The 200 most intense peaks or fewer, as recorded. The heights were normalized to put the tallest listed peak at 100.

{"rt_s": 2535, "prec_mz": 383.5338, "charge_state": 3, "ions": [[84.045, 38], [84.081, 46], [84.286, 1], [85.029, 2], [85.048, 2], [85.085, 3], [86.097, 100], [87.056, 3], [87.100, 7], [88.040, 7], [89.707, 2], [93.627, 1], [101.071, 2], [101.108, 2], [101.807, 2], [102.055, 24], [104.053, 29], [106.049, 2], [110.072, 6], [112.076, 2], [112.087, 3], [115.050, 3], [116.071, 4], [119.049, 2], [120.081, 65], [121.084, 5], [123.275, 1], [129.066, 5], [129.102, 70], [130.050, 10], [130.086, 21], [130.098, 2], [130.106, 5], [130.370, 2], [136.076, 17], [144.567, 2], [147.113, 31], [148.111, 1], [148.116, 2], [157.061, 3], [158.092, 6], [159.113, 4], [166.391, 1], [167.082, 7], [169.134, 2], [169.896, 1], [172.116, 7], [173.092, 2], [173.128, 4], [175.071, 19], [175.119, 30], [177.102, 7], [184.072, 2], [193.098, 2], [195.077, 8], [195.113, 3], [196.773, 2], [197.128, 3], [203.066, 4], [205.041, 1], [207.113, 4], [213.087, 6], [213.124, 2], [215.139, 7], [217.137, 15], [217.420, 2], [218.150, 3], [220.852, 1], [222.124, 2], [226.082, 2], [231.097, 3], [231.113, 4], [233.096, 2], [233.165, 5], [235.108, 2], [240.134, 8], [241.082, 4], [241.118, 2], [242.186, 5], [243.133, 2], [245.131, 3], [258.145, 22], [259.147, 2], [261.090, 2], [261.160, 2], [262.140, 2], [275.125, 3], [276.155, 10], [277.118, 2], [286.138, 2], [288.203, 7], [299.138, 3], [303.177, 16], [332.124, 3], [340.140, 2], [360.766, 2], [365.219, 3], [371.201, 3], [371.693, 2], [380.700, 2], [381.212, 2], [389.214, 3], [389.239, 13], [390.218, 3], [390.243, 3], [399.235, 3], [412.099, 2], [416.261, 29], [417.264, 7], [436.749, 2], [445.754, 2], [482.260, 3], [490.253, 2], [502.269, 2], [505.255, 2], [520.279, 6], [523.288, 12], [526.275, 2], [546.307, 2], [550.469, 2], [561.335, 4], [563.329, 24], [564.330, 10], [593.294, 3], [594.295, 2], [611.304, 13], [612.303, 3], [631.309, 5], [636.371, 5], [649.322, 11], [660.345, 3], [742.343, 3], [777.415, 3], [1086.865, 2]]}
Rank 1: EELKEMLEK
Confidence: 99%
Mods: none
Calculated monoisotopic mass: 1147.5795 Da
Error: +0.1 ppm
Intensity explained: 48%
Cleavages seen: 7 of 8
Species: Dicentrarchus labrax
Observed mass: 1147.580 Da
Order not fixed by the main ion series: none
Annotated peaks: 84.05 imm E-H2O, 84.08 imm K-NH3, 86.10 imm L/I, 87.10 imm L/I iso1, 101.11 imm K, 102.06 a1, 104.05 imm M, 129.10 y1-H2O, 130.09 y1-NH3, 147.11 y1, 148.12 y1 iso1, 231.10 a2, 241.08 b2-H2O, 258.15 y2-H2O, 259.15 y2-H2O iso1, 276.16 y2, 380.70 y6-NH3++, 389.21 y6++, 389.24 y3, 390.24 y3 iso1, 436.75 y7-H2O++, 445.75 y7++, 482.26 b4-H2O, 502.27 y4-H2O, 520.28 y4, 611.30 b5-H2O, 612.30 b5-H2O iso1, 631.31 y5-H2O, 649.32 y5, 742.34 b6-H2O, 777.42 y6

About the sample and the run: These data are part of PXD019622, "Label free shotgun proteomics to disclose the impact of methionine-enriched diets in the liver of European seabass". Species: Dicentrarchus labrax. The sample: material: liver; time: 85 days of feeding. Cleavage enzyme: trypsin. What were the spectra measured on? Q Exactive.